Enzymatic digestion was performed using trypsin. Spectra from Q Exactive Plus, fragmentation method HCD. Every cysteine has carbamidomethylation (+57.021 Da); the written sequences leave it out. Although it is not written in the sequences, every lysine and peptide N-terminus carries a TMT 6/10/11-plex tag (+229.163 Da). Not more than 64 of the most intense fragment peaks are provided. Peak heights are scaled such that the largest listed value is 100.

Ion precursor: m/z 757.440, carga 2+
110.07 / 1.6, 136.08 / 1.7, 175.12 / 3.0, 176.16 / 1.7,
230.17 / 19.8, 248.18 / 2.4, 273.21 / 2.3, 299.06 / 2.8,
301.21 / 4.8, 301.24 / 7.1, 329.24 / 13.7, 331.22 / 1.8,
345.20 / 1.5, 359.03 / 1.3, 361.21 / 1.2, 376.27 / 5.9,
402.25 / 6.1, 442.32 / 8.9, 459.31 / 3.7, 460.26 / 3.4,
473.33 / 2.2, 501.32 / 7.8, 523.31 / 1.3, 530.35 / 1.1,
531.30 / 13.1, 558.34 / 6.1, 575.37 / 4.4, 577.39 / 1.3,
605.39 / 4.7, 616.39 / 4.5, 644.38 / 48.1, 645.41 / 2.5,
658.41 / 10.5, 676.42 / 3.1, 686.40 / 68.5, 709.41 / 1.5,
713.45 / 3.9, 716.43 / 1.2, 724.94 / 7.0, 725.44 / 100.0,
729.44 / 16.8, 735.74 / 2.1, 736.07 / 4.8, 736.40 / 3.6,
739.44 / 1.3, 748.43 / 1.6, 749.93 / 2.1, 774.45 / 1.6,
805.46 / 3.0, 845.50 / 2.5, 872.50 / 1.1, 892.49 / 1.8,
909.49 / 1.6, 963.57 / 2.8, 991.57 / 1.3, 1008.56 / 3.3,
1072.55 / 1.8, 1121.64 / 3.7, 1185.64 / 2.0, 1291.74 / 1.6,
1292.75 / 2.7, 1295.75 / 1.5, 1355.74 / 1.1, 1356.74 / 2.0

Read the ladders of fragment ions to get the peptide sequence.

Since the precursor at m/z 757.440 has charge 2+, its neutral mass is 1512.865 Da.

Here is the y series, read from the C-terminus and starting from water plus a proton (19.018):
y1 376.27: +357.25 = K(+229.16)
y2 523.31: +147.04 = M(+15.99)
y4 709.41: +186.10 = a gap, perhaps S + V
y6 909.49: +200.08 = a gap, perhaps A + E
y7 1072.55: +163.06 = Y
y8 1185.64: +113.09 = L/I
Whole peptide (MH+) minus the last y ion: 328.23 = V with the terminal +229.16

Start at 1.007 (a proton) and follow the b series from the N-terminus:
b1 329.24: +328.23 = V with the terminal +229.16
b2 442.32: +113.08 = L/I
b3 605.39: +163.07 = Y
b4 676.42: +71.03 = A
b5 805.46: +129.04 = E
b6 892.49: +87.03 = S
b7 991.57: +99.08 = V
Beyond the last b ion, up to the whole peptide (MH+, less water): 504.29 = a gap, perhaps K(+229.16) + M(+15.99)

The peptide comes out as VLYAESVM[Oxidation]K, calculated mass 1512.863 Da. These steps cannot tell L from I.

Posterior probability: 0.99
Peak labels: 725.44 = precursor-CH4SO++; 230.17 = tag ion; 329.24 = b1; 658.41 = b4-H2O; 442.32 = b2; 301.24 = a1; 376.27 = y1; 605.39 = b3; 1121.64 = y8-CH4SO; 459.31 = y2-CH4SO; 1008.56 = y7-CH4SO; 676.42 = b4; 805.46 = b5; 963.57 = a7; 645.41 = y4-CH4SO; 1185.64 = y8; 1072.55 = y7; 892.49 = b6; 136.08 = imm. Y; 774.45 = y5-CH4SO; 748.43 = precursor-H2O++; 909.49 = y6; 709.41 = y4; 577.39 = a3; 523.31 = y2; 991.57 = b7